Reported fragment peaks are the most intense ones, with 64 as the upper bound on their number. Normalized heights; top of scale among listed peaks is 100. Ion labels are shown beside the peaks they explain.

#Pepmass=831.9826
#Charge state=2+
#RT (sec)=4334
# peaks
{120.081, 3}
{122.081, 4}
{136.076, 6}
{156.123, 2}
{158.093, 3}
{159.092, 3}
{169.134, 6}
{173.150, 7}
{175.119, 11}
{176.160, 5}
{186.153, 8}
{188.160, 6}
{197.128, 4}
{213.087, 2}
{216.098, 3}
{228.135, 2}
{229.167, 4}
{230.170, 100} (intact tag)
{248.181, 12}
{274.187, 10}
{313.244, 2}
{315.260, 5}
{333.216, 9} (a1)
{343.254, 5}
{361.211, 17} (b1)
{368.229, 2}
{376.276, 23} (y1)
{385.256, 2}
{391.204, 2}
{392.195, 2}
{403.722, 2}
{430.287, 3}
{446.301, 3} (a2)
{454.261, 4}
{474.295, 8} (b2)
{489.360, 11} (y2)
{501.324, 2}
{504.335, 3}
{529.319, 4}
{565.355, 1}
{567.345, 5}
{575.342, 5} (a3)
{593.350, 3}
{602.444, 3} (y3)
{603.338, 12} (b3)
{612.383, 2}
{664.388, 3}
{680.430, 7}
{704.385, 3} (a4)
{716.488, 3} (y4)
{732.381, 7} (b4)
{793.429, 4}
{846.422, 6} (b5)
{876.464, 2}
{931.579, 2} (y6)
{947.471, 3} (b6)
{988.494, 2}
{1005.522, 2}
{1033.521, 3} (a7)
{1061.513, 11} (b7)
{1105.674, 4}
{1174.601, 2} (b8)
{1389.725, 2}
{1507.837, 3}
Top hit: [TMT6plex]-MLEENTNILK[TMT6plex]
Estimated confidence: confident, 99%
Modified residues: a TMT 6/10/11-plex tag on the N-terminus and a TMT 6/10/11-plex tag on K10
Calculated monoisotopic mass: 1661.9428 Da
Precursor mass error: +4.7 ppm
Neutral mass: 1661.951 Da
Residues the ladder does not order: none

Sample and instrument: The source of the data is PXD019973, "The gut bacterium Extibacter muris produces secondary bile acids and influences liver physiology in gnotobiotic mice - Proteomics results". The biological material was derived from Mus musculus. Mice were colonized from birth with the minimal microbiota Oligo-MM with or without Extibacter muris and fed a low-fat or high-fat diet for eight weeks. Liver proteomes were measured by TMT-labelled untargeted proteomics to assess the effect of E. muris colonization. Proteins were proteolysed with trypsin. The peptides were measured on Q Exactive HF.